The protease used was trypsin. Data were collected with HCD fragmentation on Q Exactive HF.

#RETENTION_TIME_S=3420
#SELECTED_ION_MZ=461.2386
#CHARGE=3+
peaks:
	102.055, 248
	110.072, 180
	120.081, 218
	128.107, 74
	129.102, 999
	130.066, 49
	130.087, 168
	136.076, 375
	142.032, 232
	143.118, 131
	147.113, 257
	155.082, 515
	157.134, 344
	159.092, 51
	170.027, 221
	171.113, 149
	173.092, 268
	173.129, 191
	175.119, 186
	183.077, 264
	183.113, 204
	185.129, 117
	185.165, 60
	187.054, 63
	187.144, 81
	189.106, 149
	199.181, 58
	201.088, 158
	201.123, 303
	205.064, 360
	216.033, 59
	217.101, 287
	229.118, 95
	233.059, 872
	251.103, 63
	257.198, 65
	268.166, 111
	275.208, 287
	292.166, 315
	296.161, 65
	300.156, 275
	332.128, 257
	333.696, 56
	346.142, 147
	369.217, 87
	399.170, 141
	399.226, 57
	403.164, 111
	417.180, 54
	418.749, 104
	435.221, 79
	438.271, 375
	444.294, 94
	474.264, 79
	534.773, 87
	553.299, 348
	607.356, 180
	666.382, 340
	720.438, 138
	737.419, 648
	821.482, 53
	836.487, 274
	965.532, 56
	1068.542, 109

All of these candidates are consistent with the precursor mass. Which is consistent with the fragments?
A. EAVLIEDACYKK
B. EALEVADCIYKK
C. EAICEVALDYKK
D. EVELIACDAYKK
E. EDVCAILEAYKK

Option: C; peptide: EAICEVALDYKK. In terms of matched b and y ions, the counts are 5 for A, 6 for B, 15 for C, 4 for D and 3 for E.

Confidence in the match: 99%
Assignments:
147.113  y1
275.208  y2
438.271  y3
553.299  y4
666.382  y5
333.696  y5++
737.419  y6
369.217  y6++
836.487  y7
418.749  y7++
965.532  y8
1068.542  y9
534.773  y9++
201.088  b2
417.180  b4
129.102  y1-H2O
130.087  y1-NH3
257.198  y2-H2O
474.264  y8-H2O++
183.077  b2-H2O
296.161  b3-H2O
399.170  b4-H2O
102.055  a1
173.092  a2
300.156  int. EVA
332.128  int. CEV
346.142  int. ICE
399.226  int. VALD
403.164  int. CEVA
136.076  immonium Y